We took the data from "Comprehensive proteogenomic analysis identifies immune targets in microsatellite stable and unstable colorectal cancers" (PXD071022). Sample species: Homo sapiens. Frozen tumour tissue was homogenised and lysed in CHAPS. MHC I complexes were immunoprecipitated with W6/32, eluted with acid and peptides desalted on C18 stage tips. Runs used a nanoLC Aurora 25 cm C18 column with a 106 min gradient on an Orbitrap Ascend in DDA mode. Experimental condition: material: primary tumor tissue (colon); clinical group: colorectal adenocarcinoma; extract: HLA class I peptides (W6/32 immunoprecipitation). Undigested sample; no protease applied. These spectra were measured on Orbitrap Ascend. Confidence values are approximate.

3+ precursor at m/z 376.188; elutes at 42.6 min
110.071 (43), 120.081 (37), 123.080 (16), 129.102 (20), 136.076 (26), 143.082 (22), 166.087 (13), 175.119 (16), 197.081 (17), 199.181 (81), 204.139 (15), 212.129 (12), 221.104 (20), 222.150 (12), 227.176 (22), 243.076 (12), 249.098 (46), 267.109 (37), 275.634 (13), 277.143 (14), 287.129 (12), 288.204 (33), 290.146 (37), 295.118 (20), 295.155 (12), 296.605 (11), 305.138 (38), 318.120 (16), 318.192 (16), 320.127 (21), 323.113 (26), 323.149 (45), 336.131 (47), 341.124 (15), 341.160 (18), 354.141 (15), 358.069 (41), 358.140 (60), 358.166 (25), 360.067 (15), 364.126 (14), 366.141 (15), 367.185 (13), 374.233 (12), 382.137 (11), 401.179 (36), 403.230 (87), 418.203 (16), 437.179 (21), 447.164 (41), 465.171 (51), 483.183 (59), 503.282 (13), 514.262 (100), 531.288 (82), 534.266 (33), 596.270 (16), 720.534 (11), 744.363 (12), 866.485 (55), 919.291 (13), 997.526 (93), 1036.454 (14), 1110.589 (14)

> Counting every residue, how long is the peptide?
A total of 9 residues.

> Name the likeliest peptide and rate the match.
  EHSELQDRL | 0.99

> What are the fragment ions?
110.071	imm(H)
249.098	b2-H2O
267.109	b2
288.204	y2
336.131	b3-H2O
354.141	b3
403.230	y3
465.171	b4-H2O
483.183	b4
514.262	y4-NH3
531.288	y4
596.270	b5